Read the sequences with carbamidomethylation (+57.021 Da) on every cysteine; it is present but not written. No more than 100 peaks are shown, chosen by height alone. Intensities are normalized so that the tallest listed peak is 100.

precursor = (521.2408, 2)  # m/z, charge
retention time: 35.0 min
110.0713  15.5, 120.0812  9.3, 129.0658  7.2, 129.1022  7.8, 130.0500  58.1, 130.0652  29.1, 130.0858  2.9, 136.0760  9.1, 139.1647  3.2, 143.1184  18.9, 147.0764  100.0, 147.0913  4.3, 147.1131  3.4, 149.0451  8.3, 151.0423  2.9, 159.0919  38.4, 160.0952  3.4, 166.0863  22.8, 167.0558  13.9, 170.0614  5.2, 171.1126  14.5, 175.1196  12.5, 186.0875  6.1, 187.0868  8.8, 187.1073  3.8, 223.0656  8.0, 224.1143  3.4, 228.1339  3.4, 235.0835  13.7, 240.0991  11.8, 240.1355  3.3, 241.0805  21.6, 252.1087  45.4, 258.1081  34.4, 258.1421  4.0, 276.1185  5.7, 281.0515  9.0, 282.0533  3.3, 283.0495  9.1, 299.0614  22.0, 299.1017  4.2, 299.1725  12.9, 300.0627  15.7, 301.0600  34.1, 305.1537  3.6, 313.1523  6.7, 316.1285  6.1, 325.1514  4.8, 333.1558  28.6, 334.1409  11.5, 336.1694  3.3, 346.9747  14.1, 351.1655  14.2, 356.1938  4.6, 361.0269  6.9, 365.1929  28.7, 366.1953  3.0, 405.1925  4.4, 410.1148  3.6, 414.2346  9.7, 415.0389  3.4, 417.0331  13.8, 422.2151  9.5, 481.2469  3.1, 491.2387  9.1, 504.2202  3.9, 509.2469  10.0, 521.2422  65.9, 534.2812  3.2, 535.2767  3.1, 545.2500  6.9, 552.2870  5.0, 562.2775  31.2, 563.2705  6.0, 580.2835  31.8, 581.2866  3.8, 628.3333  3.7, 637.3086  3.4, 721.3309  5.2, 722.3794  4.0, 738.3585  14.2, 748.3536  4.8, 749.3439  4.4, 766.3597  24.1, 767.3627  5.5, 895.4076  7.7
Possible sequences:
1) NHLGSAWEQ (prob. 99%)
Modified residues: none
Backbone bonds with an ion: 7 of 8
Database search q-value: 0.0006
Taxon: Homo sapiens
Measured neutral mass: 1040.467 Da
Cleavage: one end was not made by the enzyme
Order not fixed by the main ion series: N1-H2
Peak identities:
147.08: y1
521.24: precursor++
130.05: y1-NH3
252.11: b2
159.09: imm W
258.11: y2-H2O
580.28: b6
562.28: b6-H2O
365.19: b3
766.36: b7
143.12: int LG-CO
110.07: imm H
171.11: int LG
235.08: b2-NH3
509.25: b5
422.22: b4
491.24: b5-H2O
895.41: b8
129.07: y1-H2O
316.13: int WE
276.12: y2
767.36: b7 13C
552.29: a6
748.35: b7-H2O
405.19: b4-NH3
581.29: b6 13C
160.10: imm W 13C
224.11: a2
366.20: b3 13C

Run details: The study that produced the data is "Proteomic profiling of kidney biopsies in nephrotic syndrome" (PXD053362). The sample analysed here came from Homo sapiens. Sample details: material: laser-microdissected kidney biopsy tissue (FFPE); clinical group: idiopathic nephrotic syndrome. Proteins were cut into peptides with trypsin. Precursors were fragmented using HCD; instrument: Orbitrap Exploris 480.